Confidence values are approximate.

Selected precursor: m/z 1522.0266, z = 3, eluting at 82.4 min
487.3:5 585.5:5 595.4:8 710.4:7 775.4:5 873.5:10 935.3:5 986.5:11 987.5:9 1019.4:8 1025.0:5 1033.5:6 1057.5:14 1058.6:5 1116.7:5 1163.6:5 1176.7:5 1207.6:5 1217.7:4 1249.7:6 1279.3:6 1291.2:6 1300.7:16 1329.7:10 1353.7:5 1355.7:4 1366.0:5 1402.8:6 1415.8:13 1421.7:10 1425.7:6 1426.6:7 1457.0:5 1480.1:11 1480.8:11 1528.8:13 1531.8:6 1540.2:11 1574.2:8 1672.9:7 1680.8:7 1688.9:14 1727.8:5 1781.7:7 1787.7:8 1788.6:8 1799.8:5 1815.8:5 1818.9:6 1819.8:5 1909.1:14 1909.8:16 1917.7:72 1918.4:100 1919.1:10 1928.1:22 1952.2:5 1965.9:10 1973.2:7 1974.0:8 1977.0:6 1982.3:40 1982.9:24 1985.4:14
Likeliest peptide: VSDTVVEPYNTTLSVHQLVEN(deam)SDESMC(cam)IDNEALYDIC(cam)FR (65%); or VSDTVVEPYNTTLSVHQ(deam)LVENSDESMC(cam)IDNEALYDIC(cam)FR (5%)
The site of the modification is ambiguous.
Fragment matches (top candidate):
487.3 5 unknown
585.5 5 unknown
595.4 8 y4
710.4 7 y5
775.4 5 unknown
873.5 10 y6
935.3 5 unknown
986.5 11 y7
987.5 9 unknown
1019.4 8 unknown
1025.0 5 unknown
1033.5 6 unknown
1057.5 14 y8
1058.6 5 y8 iso1
1116.7 5 unknown
1163.6 5 unknown
1176.7 5 unknown
1207.6 5 b22²⁺
1217.7 4 unknown
1249.7 6 unknown
1279.3 6 unknown
1291.2 6 y21²⁺
1300.7 16 y10
1329.7 10 b24²⁺
1353.7 5 unknown
1355.7 4 unknown
1366.0 5 unknown
1402.8 6 unknown
1415.8 13 y11
1421.7 10 y36³⁺
1425.7 6 unknown
1426.6 7 unknown
1457.0 5 unknown
1480.1 11 y24²⁺
1480.8 11 unknown
1528.8 13 y12
1531.8 6 unknown
1540.2 11 unknown
1574.2 8 unknown
1672.9 7 unknown
1680.8 7 unknown
1688.9 14 y13
1727.8 5 unknown
1781.7 7 unknown
1787.7 8 y30²⁺
1788.6 8 unknown
1799.8 5 unknown
1815.8 5 unknown
1818.9 6 unknown
1819.8 5 unknown
1909.1 14 y32-H2O²⁺
1909.8 16 unknown
1917.7 72 y32²⁺
1918.4 100 unknown
1919.1 10 b34-H2O²⁺
1928.1 22 b34²⁺
1952.2 5 unknown
1965.9 10 unknown
1973.2 7 unknown
1974.0 8 unknown
1977.0 6 unknown
1982.3 40 y33²⁺
1982.9 24 unknown
1985.4 14 b35²⁺

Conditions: Organism: Trypanosoma brucei brucei TREU927. Sample conditions: strain: TREU927; material: affinity-purified mitoribosomal small subunit assembly intermediate. Proteins were subjected to digestion with trypsin. MS instrument: LTQ Orbitrap Elite. Fragment tolerance: 0.5 m/z.